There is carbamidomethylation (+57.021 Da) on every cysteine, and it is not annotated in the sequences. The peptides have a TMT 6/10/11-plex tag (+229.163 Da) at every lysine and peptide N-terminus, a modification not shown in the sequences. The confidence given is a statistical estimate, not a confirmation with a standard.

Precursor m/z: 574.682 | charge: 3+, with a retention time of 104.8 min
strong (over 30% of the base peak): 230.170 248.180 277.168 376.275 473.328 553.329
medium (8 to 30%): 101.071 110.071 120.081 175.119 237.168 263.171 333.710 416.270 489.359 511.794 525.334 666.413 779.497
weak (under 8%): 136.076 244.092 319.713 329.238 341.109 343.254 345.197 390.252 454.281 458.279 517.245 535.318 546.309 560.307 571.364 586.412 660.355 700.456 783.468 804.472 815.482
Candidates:
1) VSHLLQDNLPK | 99%
Theoretical neutral mass: 1721.0241 Da
Matched intensity: 73%
Observed mass: 1721.024 Da
Order not shown by the fragments: none
Annotated peaks: 101.071 (immonium Q); 110.071 (immonium H); 230.170 (tag ion); 237.168 (y2^2); 244.092 (internal QD); 277.168 (b3^2); 329.238 (b1); 333.710 (b4^2); 376.275 (y1); 390.252 (b5^2); 416.270 (b2); 454.281 (b6^2); 473.328 (y2); 511.794 (b7^2); 525.334 (a3); 535.318 (b3-H2O); 553.329 (b3); 560.307 (b8-NH3^2); 586.412 (y3); 666.413 (b4); 700.456 (y4); 779.497 (b5); 815.482 (y5)

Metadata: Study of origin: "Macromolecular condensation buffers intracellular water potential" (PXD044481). organism=Mus musculus. The sample: material: primary lung fibroblasts; tmt channels: control, hypoosmotic, hyperosmotic, low temperature, high temperature (duplicates) mixed in one run. The proteins were cleaved with trypsin. Instrument = Q Exactive; fragmentation = HCD.